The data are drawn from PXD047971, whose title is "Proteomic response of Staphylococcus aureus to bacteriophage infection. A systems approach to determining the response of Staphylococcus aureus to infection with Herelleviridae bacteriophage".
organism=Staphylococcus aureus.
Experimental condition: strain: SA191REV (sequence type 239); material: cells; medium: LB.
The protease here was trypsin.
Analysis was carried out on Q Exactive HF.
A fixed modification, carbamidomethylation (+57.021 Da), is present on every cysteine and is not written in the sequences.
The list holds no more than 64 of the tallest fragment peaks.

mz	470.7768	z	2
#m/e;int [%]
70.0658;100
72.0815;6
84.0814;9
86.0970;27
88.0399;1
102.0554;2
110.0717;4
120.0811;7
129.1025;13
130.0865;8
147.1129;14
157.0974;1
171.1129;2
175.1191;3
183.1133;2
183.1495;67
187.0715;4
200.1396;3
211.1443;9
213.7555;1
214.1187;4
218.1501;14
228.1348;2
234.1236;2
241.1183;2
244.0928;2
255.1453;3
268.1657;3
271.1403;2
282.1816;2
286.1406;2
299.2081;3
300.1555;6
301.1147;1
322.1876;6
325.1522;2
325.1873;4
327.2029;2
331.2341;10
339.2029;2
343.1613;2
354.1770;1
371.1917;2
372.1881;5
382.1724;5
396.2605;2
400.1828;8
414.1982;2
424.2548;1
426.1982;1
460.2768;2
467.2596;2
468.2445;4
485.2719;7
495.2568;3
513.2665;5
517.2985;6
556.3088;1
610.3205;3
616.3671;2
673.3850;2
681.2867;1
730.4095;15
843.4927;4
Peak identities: 70.0658: immonium P, 183.1495: a2, 86.0970: immonium L/I, 730.4095: y8, 147.1129: y1, 218.1501: y2, 129.1025: y1-H2O, 331.2341: y3, 84.0814: immonium K-NH3, 211.1443: b2, 130.0865: y1-NH3, 300.1555: int GEI, 517.2985: y5, 72.0815: immonium V, 187.0715: int GE, 843.4927: y9, 325.1873: b4, 214.1187: int GGV, 610.3205: b7, 200.1396: y2-H2O, 268.1657: b3, 396.2605: a5, 673.3850: y7, 271.1403: int GGVG, 286.1406: int VGE, 228.1348: int LGG, 460.2768: y4, 171.1129: int LG, 343.1613: int GVGE, 102.0554: immonium E, 616.3671: y6, 327.2029: int LGGV, 371.1917: int GEIA, 157.0974: int GV, 424.2548: b5
Best match: PLGGVGEIAK, almost certain, 99%
PTMs: none | Calculated mass: 939.5389 Da | Intensity explained: 80% | Source protein: Ribonuclease J 2 (rnj2, Q99UJ7) | Position in protein: 15-24 | Organism: Staphylococcus aureus | Measured neutral mass: 939.539 Da | Peptide ends: one end was not made by the enzyme | Order not shown by the fragments: none